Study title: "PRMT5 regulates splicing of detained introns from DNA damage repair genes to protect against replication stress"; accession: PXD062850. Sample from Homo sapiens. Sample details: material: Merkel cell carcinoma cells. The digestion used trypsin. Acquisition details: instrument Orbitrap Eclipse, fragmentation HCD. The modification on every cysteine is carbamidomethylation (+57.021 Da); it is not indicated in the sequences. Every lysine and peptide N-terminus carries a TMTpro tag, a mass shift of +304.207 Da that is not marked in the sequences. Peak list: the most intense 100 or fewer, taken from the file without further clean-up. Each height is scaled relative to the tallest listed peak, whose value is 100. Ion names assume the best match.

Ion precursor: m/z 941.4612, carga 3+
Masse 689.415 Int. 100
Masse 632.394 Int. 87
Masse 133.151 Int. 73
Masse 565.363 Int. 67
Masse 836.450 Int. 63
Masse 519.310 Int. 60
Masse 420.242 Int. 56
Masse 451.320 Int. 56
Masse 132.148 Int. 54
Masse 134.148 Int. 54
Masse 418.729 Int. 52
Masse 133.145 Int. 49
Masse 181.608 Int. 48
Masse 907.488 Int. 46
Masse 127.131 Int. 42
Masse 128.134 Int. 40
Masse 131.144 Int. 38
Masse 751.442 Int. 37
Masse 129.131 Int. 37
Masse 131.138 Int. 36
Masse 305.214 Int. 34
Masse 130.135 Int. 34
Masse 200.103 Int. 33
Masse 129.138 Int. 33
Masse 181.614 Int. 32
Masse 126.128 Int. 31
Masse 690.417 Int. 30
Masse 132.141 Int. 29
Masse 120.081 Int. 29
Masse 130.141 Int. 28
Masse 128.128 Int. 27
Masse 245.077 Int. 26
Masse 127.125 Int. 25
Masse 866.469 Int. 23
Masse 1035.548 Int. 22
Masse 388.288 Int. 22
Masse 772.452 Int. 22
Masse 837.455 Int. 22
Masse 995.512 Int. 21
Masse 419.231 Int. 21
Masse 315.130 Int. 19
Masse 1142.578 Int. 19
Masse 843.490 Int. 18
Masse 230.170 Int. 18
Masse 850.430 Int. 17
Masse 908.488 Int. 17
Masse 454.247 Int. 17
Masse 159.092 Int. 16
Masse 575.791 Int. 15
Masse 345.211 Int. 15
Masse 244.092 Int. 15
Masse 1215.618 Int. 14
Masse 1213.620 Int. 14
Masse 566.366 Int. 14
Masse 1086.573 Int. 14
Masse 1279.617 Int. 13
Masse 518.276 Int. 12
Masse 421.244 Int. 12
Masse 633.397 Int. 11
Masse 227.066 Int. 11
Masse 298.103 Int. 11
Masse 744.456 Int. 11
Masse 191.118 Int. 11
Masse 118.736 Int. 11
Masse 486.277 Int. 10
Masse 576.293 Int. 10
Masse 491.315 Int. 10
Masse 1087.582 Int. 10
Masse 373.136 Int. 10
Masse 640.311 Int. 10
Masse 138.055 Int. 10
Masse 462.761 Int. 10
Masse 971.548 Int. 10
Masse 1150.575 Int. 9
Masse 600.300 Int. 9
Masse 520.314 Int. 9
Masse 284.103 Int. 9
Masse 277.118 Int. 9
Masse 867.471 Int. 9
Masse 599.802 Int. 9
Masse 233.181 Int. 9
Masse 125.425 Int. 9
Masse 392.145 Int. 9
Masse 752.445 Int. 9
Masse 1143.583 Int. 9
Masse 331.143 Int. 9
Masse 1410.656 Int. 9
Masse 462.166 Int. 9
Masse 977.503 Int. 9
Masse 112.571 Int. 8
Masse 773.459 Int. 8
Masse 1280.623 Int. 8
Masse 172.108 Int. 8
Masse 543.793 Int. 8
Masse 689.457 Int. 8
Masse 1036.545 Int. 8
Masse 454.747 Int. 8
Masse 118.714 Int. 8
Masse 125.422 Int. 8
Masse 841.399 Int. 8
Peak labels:
120.081	imm. F
126.128	reporter
127.125	reporter
127.131	reporter
128.128	reporter
128.134	reporter
129.131	reporter
129.138	reporter
130.135	reporter
130.141	reporter
131.138	reporter
131.144	reporter
132.141	reporter
132.148	reporter
133.145	reporter
133.151	reporter
134.148	reporter
159.092	imm. W
172.108	int(AQ-28)
200.103	int(AQ)
227.066	int(DE-18)
244.092	int(QD)
245.077	int(DE)
277.118	int(FE)
305.214	cleaved tag
315.130	int(AQD)
331.143	int(MAQ)
373.136	int(QDE)
392.145	int(FED)
420.242	b(1)
421.244	b(1) iso1
451.320	y(1)
462.166	int(M[Oxidation]AQD)
491.315	a(2)
519.310	b(2)
520.314	b(2) iso1
565.363	y(2)
566.366	y(2) iso1
632.394	b(3)
633.397	b(3) iso1
689.415	b(4)
690.417	b(4) iso1
751.442	y(3)
752.445	y(3) iso1
772.452	b(5)-64
773.459	b(5)-64 iso1
836.450	b(5)
837.455	b(5) iso1
843.490	b(6)-64
866.469	y(4)
867.471	y(4) iso1
907.488	b(6)
908.488	b(6) iso1
971.548	b(7)-64
977.503	y(5)-18
995.512	y(5)
1035.548	b(7)
1036.545	b(7) iso1
1086.573	b(8)-64
1087.582	b(8)-64 iso1
1142.578	y(6)
1143.583	y(6) iso1
1150.575	b(8)
1213.620	y(7)
1215.618	b(9)-64
1279.617	b(9)
1280.623	b(9) iso1
1410.656	b(10)
Best candidate: DVLGM[Oxidation]AQDEMAQAFEDWNK 0.99
Precursor mass error: +2.5 ppm
Intensity explained: 80%
Bond coverage: 17 of 18
Precursor neutral mass: 2821.362 Da